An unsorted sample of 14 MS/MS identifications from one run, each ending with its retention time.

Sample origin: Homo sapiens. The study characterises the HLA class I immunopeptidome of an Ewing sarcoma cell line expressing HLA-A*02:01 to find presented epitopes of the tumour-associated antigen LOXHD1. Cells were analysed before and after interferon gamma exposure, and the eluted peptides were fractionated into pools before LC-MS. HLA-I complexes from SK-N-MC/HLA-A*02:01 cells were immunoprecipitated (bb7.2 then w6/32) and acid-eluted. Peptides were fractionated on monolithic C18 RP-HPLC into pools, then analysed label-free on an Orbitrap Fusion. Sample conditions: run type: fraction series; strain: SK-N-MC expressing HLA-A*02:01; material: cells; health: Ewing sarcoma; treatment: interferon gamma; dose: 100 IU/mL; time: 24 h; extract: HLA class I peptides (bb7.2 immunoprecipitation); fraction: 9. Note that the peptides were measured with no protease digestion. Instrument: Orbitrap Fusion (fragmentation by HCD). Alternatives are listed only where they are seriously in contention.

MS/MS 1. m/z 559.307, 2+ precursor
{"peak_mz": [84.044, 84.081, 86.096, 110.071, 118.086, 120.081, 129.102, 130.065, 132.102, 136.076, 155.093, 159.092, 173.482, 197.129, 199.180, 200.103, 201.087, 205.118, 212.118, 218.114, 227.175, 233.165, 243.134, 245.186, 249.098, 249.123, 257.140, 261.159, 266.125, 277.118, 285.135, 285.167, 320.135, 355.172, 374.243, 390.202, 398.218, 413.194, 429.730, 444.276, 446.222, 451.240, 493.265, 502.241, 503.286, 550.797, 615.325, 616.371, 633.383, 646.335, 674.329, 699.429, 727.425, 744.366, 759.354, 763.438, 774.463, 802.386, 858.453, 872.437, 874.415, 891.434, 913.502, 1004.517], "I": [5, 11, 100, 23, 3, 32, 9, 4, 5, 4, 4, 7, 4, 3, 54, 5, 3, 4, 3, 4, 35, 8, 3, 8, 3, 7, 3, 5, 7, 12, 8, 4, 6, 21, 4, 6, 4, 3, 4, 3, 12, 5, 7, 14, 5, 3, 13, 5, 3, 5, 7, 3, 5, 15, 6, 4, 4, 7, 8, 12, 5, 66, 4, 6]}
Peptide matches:
1. LLFELFHQA - 99%
Fragment ions: 84.044: imm E-H2O; 86.096: imm L/I; 110.071: imm H; 120.081: imm F; 199.180: a2; 200.103: y2-H2O; 201.087: y2-NH3; 218.114: y2; 227.175: b2; 233.165: int. LF-CO; 243.134: int. EL; 249.123: int. FE-CO; 257.140: int. FH-CO; 261.159: int. LF; 266.125: int. HQ; 277.118: int. FE; 285.135: int. FH; 355.172: y3; 374.243: b3; 390.202: int. LFE; 398.218: int. LFH; 413.194: int. FHQ; 446.222: y7²⁺; 502.241: y4; 503.286: b4; 550.797: p-NH3²⁺; 615.325: y5; 616.371: b5; 744.366: y6; 763.438: b6; 874.415: y7-NH3; 891.434: y7; 1004.517: y8
RT: 92.1 min

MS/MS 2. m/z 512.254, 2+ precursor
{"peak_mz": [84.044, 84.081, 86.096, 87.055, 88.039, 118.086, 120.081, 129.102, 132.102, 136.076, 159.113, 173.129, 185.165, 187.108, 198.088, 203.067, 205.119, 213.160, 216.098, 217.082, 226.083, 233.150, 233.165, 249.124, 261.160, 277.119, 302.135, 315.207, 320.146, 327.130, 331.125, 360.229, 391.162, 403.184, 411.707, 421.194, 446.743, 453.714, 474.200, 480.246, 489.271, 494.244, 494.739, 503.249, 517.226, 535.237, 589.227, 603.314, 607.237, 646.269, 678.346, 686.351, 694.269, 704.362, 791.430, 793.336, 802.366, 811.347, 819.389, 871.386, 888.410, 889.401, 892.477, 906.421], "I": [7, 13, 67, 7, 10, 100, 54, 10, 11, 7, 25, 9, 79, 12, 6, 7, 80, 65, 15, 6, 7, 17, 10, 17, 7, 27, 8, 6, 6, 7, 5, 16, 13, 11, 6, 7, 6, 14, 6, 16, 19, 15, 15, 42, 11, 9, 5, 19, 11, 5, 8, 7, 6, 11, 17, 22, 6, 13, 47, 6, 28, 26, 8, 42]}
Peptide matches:
1. VLFENTDSV - 99%
Fragment ions: 84.044: imm E-H2O; 86.096: imm L/I; 87.055: imm N; 88.039: imm D; 118.086: y1; 120.081: imm F; 185.165: a2; 187.108: y2-H2O; 198.088: int. NT-H2O; 203.067: int. DS; 205.119: y2; 213.160: b2; 216.098: int. NT; 217.082: int. TD; 233.165: int. LF-CO; 249.124: int. FE-CO; 261.160: int. LF; 277.119: int. FE; 302.135: y3-H2O; 320.146: y3; 331.125: int. NTD; 360.229: b3; 391.162: int. FEN; 403.184: y4-H2O; 421.194: y4; 489.271: b4; 503.249: p-H2O²⁺; 517.226: y5-H2O; 535.237: y5; 603.314: b5; 646.269: y6-H2O; 686.351: b6-H2O; 704.362: b6; 793.336: y7-H2O; 802.366: b7-NH3; 811.347: y7; 819.389: b7; 888.410: b8-H2O; 889.401: b8-NH3; 906.421: b8
RT: 70.4 min

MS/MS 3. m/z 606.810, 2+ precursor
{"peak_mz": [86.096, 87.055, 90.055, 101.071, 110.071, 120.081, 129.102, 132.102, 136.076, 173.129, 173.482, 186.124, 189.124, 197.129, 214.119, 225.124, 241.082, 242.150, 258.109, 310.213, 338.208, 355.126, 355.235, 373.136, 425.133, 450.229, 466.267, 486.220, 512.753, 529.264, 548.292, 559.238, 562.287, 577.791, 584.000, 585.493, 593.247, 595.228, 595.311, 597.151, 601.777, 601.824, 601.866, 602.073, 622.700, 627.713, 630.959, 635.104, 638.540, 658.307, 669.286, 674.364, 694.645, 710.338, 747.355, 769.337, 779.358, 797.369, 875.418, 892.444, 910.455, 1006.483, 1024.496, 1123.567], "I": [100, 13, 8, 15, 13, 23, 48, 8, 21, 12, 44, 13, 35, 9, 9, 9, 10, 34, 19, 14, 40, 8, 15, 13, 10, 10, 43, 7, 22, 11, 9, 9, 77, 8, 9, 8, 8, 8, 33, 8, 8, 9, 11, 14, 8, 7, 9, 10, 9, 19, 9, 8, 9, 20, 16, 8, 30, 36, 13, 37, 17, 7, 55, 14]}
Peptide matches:
1. (-17.03)-QLLQEDSLNVA - 99%
Fragment ions: 86.096: imm L/I; 87.055: imm N; 90.055: y1; 101.071: imm Q; 186.124: int. NV-CO; 189.124: y2; 197.129: a2; 214.119: int. NV; 225.124: b2; 242.150: int. LQ; 258.109: int. QE; 310.213: a3; 338.208: b3; 355.126: int. QED-H2O; 355.235: int. LLQ; 373.136: int. QED; 466.267: b4; 486.220: int. LQED; 595.311: b5; 710.338: b6; 747.355: y7; 779.358: b7-H2O; 797.369: b7; 875.418: y8; 892.444: b8-H2O; 910.455: b8; 1006.483: b9-H2O; 1024.496: b9; 1123.567: b10
RT: 108.4 min

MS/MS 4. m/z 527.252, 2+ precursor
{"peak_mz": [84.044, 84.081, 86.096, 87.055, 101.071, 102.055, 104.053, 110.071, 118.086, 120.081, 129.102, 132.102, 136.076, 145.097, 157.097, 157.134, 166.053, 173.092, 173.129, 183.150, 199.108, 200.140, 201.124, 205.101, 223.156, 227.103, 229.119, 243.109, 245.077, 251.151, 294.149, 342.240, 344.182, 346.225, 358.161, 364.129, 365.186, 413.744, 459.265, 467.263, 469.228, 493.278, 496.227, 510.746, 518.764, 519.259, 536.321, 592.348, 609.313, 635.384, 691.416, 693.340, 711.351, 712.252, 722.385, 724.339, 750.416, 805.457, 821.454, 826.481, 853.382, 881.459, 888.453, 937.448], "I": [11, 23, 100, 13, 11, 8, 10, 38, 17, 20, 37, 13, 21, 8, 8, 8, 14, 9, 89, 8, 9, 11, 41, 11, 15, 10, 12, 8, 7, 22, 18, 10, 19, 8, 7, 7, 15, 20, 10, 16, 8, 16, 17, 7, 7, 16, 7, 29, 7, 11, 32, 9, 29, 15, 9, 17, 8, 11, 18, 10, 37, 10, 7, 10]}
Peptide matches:
1. SLEDLMAKM(+15.99) - 99%
Fragment ions: 84.044: imm E-H2O; 84.081: imm K-NH3; 86.096: imm L/I; 102.055: imm E; 104.053: imm M; 166.053: y1; 173.129: a2; 201.124: b2; 294.149: y2; 358.161: int. LED; 365.186: y3; 496.227: y4; 609.313: y5; 724.339: y6; 853.382: y7; 888.453: b8
RT: 60.4 min

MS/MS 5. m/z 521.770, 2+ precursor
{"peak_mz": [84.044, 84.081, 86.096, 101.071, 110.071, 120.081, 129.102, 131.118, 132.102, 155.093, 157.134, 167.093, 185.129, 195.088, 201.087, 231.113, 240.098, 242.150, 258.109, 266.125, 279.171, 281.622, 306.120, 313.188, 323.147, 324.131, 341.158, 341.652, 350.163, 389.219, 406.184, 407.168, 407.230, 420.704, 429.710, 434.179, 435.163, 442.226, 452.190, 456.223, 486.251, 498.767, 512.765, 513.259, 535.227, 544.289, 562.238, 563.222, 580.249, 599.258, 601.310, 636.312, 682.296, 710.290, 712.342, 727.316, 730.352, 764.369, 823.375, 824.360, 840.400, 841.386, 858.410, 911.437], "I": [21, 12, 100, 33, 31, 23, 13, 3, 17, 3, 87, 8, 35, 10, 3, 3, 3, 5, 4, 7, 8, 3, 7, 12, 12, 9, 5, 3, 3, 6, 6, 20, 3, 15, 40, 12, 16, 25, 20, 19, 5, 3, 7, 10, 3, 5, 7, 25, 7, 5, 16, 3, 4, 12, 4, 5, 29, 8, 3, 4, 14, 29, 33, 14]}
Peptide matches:
1. ALQEGHQFL - 99%
Fragment ions: 84.044: imm E-H2O; 86.096: imm L/I; 101.071: imm Q; 110.071: imm H; 120.081: imm F; 132.102: y1; 157.134: a2; 167.093: int. GH-CO; 185.129: b2; 195.088: int. GH; 240.098: int. QE-H2O; 242.150: int. LQ; 258.109: int. QE; 266.125: int. HQ; 279.171: y2; 306.120: int. EGH-H2O; 313.188: b3; 323.147: int. GHQ; 324.131: int. EGH; 389.219: y3-H2O; 407.230: y3; 420.704: y7-H2O²⁺; 429.710: y7²⁺; 442.226: b4; 452.190: int. QEGH; 456.223: b8²⁺; 486.251: y8²⁺; 512.765: p-H2O²⁺; 513.259: p-NH3²⁺; 544.289: y4; 601.310: y5; 636.312: b6; 712.342: y6-H2O; 730.352: y6; 764.369: b7; 840.400: y7-H2O; 841.386: y7-NH3; 858.410: y7; 911.437: b8
RT: 50.6 min

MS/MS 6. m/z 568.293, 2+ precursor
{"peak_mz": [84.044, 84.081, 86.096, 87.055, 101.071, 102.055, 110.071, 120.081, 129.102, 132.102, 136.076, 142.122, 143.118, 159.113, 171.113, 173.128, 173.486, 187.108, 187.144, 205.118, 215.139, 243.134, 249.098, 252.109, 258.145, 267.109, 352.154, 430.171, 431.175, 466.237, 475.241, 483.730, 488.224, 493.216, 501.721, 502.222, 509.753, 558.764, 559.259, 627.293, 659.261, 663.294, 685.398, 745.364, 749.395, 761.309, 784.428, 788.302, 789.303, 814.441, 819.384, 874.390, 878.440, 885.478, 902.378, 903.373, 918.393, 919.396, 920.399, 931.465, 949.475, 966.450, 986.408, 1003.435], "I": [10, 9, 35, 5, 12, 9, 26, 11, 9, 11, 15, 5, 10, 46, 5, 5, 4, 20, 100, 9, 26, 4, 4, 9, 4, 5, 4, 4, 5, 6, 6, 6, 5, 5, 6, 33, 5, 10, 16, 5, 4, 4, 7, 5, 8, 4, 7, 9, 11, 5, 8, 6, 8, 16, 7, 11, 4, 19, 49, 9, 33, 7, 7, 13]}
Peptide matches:
1. SVAEGRALM(+15.99)SV - 99%
Fragment ions: 84.044: imm E-H2O; 86.096: imm L/I; 102.055: imm E; 159.113: a2; 187.108: b2; 205.118: y2; 258.145: b3; 352.154: y3; 466.237: b9²⁺; 475.241: y9²⁺; 509.753: b10²⁺; 685.398: y7-CH4SO; 749.395: y7; 784.428: b8; 814.441: y8-CH4SO; 878.440: y8; 885.478: y9-CH4SO; 931.465: b9; 949.475: y9
RT: 39.6 min

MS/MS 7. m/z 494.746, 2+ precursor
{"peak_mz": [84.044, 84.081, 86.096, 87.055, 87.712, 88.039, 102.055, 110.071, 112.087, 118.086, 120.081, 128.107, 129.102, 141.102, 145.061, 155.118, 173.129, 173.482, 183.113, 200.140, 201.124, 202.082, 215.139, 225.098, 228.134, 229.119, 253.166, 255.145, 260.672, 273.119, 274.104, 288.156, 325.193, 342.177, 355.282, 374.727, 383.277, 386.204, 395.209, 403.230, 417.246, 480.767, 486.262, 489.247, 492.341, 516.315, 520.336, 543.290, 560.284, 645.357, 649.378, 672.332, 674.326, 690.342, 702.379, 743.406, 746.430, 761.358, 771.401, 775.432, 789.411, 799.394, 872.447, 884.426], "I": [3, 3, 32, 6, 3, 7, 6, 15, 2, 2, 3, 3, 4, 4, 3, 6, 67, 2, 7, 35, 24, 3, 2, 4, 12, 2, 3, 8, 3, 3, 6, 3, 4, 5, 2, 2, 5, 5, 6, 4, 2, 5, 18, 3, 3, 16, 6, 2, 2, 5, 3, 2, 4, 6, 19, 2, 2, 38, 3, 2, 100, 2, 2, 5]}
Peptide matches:
1. NISNAFSHV - 99%
Fragment ions: 86.096: imm L/I; 87.055: a1; 110.071: imm H; 118.086: y1; 120.081: imm F; 200.140: a2; 228.134: b2; 255.145: y2; 273.119: int. SNA; 342.177: y3; 386.204: int. ISNA; 489.247: y4; 560.284: y5; 674.326: y6; 761.358: y7
Looks chimeric with: SLSGELREV, 2+, precursor 495.27. Ions: 201.124: b2; 288.156: b3; 403.230: y3; 516.315: y4; 645.357: y5; 702.379: y6; 743.406: b7; 789.411: y7; 872.447: b8
RT: 50.8 min

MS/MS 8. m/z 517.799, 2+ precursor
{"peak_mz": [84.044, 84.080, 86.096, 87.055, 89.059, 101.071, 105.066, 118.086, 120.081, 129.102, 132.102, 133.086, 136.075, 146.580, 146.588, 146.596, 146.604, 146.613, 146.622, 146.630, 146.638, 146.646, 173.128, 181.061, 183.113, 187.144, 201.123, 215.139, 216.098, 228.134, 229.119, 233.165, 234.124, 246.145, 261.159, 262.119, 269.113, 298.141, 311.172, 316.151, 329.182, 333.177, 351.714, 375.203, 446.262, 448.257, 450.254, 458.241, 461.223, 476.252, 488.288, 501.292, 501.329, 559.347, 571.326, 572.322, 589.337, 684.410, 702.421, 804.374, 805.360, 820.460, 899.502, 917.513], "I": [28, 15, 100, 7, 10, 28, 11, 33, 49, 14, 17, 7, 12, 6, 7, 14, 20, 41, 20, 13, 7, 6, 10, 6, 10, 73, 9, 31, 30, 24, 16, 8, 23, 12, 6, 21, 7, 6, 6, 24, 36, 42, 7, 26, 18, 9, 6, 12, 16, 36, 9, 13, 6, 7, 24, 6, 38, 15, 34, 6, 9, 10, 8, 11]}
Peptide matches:
1. TINFIISQV - 99%
Fragment ions: 84.044: imm Q-NH3; 86.096: imm L/I; 87.055: imm N; 101.071: imm Q; 118.086: y1; 120.081: imm F; 173.128: int. IS-CO; 183.113: int. IS-H2O; 187.144: a2; 201.123: int. IS; 215.139: b2; 216.098: int. SQ; 228.134: y2-H2O; 229.119: y2-NH3; 233.165: int. FI-CO; 234.124: int. NF-CO; 246.145: y2; 261.159: int. FI; 262.119: int. NF; 311.172: b3-H2O; 316.151: y3-NH3; 329.182: b3; 333.177: y3; 375.203: int. INF; 446.262: y4; 448.257: a4; 458.241: b4-H2O; 476.252: b4; 488.288: int. INFI; 559.347: y5; 571.326: b5-H2O; 589.337: b5; 684.410: b6-H2O; 702.421: b6; 820.460: y7; 899.502: b8-H2O; 917.513: b8
RT: 95.7 min

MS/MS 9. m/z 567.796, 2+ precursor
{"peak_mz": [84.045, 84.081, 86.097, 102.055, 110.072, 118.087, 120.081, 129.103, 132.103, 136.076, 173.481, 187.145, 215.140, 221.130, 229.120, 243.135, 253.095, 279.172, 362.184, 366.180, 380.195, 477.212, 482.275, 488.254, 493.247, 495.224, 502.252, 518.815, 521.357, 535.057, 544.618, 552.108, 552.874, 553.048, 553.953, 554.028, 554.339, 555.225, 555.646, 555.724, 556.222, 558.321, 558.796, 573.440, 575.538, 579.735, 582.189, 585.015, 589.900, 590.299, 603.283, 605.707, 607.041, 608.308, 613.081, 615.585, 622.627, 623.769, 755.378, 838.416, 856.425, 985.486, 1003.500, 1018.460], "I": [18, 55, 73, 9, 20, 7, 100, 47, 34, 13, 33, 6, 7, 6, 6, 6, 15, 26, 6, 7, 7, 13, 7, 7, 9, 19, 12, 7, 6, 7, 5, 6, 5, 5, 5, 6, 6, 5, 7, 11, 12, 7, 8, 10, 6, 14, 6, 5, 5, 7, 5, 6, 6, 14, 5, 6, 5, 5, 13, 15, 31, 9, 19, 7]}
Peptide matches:
1. ELHDIFTFL - 99%
Fragment ions: 84.045: imm E-H2O; 86.097: imm L/I; 102.055: a1; 110.072: imm H; 120.081: imm F; 132.103: y1; 215.140: a2; 229.120: int. DI; 243.135: b2; 253.095: int. HD; 279.172: y2; 362.184: b3-H2O; 366.180: int. LHD; 380.195: b3; 477.212: b4-H2O; 493.247: b8-H2O²⁺; 495.224: b4; 502.252: b8²⁺; 558.796: p-H2O²⁺; 590.299: b5-H2O; 608.308: b5; 755.378: b6; 838.416: b7-H2O; 856.425: b7; 985.486: b8-H2O; 1003.500: b8
RT: 105.5 min

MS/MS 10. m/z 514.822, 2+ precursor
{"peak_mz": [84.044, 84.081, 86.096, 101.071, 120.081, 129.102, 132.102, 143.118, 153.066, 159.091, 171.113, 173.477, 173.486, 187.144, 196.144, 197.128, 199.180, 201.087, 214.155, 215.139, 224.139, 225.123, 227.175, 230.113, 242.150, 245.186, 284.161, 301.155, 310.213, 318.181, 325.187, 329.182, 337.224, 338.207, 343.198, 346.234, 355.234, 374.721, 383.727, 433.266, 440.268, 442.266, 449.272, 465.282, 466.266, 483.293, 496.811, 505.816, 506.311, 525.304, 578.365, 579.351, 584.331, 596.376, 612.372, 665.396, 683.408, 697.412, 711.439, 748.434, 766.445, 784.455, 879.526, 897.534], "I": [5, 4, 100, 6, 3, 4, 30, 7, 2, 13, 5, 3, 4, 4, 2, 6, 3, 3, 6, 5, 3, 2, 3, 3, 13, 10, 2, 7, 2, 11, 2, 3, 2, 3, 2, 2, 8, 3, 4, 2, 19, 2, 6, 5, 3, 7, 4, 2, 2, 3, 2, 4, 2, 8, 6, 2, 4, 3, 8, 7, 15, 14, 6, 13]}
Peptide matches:
1. QLIQLSTLL - 99%
Fragment ions: 84.044: imm Q-NH3; 86.096: imm L/I; 101.071: a1; 132.102: y1; 187.144: int. TL-CO; 197.128: int. TL-H2O; 214.155: a2; 215.139: int. TL; 224.139: b2-H2O; 225.123: b2-NH3; 227.175: y2-H2O; 242.150: b2; 245.186: y2; 329.182: int. QLS; 337.224: b3-H2O; 338.207: b3-NH3; 346.234: y3; 355.234: b3; 433.266: y4; 442.266: int. IQLS; 465.282: b4-H2O; 466.266: b4-NH3; 483.293: b4; 505.816: p-H2O²⁺; 506.311: p-NH3²⁺; 578.365: b5-H2O; 579.351: b5-NH3; 596.376: b5; 665.396: b6-H2O; 683.408: b6; 766.445: b7-H2O; 784.455: b7; 879.526: b8-H2O; 897.534: b8
RT: 107.4 min

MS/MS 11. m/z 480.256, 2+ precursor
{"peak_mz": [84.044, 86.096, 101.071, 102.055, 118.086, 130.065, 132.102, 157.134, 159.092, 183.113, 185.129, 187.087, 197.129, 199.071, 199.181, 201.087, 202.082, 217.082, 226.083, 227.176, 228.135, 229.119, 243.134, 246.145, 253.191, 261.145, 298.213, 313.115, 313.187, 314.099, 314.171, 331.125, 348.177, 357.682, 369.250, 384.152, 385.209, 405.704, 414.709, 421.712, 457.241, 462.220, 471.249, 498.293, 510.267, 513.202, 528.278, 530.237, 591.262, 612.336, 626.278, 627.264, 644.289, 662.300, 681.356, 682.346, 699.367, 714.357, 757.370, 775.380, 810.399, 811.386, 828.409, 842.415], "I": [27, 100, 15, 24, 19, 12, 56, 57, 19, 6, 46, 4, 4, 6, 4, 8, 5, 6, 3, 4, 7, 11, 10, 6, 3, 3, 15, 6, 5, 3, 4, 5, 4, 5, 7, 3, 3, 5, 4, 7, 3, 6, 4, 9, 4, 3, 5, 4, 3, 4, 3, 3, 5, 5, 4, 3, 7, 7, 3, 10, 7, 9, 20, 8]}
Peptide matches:
1. ALLAENSEL - 99%
Fragment ions: 84.044: imm E-H2O; 86.096: imm L/I; 102.055: imm E; 132.102: y1; 157.134: a2; 185.129: b2; 199.071: int. SE-H2O; 199.181: int. LL-CO; 201.087: int. AE; 202.082: int. NS; 217.082: int. SE; 227.176: int. LL; 243.134: y2-H2O; 261.145: y2; 298.213: b3; 313.115: int. ENS-H2O; 314.171: int. LAE; 331.125: int. ENS; 348.177: y3; 369.250: b4; 462.220: y4; 471.249: p-H2O²⁺; 498.293: b5; 591.262: y5; 612.336: b6; 644.289: y6-H2O; 662.300: y6; 681.356: b7-H2O; 682.346: b7-NH3; 699.367: b7; 757.370: y7-H2O; 775.380: y7; 810.399: b8-H2O; 811.386: b8-NH3; 828.409: b8
RT: 68.5 min

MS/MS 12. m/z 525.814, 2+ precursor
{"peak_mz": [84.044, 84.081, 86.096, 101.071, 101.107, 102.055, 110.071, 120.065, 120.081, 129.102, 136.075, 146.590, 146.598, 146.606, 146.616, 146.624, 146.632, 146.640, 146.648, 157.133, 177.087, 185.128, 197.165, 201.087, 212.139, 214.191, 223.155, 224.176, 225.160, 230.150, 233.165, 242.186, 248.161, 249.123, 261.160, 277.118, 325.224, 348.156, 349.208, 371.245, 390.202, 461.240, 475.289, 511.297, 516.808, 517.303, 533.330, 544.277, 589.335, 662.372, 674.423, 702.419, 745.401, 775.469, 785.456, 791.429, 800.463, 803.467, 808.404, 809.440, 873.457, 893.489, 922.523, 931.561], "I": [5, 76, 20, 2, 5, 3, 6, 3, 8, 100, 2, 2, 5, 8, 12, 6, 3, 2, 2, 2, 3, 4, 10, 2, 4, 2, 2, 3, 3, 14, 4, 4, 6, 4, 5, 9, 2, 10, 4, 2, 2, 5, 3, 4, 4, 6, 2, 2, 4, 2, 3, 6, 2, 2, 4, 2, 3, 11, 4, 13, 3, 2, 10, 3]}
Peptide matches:
1. KLFEALTKT - 99%
Fragment ions: 84.044: imm E-H2O; 84.081: imm K-NH3; 86.096: imm L/I; 101.107: a1; 102.055: y1-H2O; 120.065: y1; 120.081: imm F; 214.191: a2; 224.176: b2-H2O; 225.160: b2-NH3; 230.150: y2-H2O; 242.186: b2; 248.161: y2; 348.156: int. FEA; 349.208: y3; 371.245: b3-H2O; 390.202: int. LFE; 461.240: int. LFEA; 516.808: p-H2O²⁺; 517.303: p-NH3²⁺; 533.330: y5; 589.335: b5; 662.372: y6; 674.423: a6; 702.419: b6; 775.469: a7; 785.456: b7-H2O; 791.429: y7-H2O; 803.467: b7; 809.440: y7; 922.523: y8; 931.561: b8
RT: 49.4 min

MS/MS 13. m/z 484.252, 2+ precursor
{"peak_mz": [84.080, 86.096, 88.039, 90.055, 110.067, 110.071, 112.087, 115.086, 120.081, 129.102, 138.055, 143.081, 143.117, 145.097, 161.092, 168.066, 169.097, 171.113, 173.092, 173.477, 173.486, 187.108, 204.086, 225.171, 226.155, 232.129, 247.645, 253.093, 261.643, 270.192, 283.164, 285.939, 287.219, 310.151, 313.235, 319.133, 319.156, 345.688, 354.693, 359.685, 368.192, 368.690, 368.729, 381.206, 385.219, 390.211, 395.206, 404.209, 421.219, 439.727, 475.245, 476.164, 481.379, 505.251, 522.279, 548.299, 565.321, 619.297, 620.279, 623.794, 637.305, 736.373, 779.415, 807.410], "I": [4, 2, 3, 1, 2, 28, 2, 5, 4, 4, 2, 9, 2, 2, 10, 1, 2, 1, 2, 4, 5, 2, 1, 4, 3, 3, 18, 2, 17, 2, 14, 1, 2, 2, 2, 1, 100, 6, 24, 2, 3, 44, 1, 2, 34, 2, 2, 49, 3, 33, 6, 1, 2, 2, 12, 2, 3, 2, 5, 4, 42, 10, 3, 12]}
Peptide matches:
1. RLDHDVAAA - 99%
Fragment ions: 86.096: imm L/I; 88.039: imm D; 90.055: y1; 110.071: imm H; 112.087: imm R-NH3; 143.081: y2-H2O; 143.117: int. VA-CO; 161.092: y2; 171.113: int. VA; 232.129: y3; 253.093: int. DH; 261.643: b4²⁺; 270.192: b2; 310.151: b5-H2O²⁺; 319.156: b5²⁺; 359.685: b6-H2O²⁺; 368.192: b3-NH3; 368.690: b6²⁺; 385.219: b3; 395.206: b7-H2O²⁺; 404.209: b7²⁺; 439.727: b8²⁺; 475.245: p-H2O²⁺; 505.251: b4-NH3; 522.279: b4; 619.297: b5-H2O; 620.279: b5-NH3; 637.305: b5; 736.373: b6; 779.415: a7; 807.410: b7
RT: 24.9 min

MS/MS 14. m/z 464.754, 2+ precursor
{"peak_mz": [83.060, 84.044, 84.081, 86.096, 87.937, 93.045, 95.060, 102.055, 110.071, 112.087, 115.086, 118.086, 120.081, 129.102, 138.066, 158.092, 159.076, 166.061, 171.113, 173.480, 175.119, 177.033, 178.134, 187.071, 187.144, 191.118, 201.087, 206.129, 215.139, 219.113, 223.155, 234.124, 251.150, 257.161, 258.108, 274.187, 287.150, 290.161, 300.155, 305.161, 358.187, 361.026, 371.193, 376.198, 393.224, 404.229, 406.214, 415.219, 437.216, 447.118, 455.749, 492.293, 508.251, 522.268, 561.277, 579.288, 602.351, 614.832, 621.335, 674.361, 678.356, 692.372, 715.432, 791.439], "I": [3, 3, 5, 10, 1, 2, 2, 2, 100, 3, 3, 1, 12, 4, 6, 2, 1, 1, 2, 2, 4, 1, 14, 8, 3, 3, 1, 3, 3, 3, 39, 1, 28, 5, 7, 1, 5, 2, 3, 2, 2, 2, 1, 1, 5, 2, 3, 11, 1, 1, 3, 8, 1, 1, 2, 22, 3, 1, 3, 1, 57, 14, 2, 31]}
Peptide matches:
1. HLGEAFRV - 99%
Fragment ions: 84.044: imm E-H2O; 86.096: imm L/I; 102.055: imm E; 110.071: imm H; 112.087: imm R-NH3; 118.086: y1; 120.081: imm F; 159.076: int. GE-CO; 171.113: int. LG; 187.071: int. GE; 201.087: int. EA; 219.113: b4²⁺; 223.155: a2; 251.150: b2; 257.161: y2-NH3; 258.108: int. GEA; 274.187: y2; 290.161: b3-H2O; 300.155: int. LGE; 371.193: int. LGEA; 404.229: y3-NH3; 406.214: b7²⁺; 437.216: b4; 455.749: p-H2O²⁺; 492.293: y4; 508.251: b5; 621.335: y5; 678.356: y6; 791.439: y7
RT: 45.3 min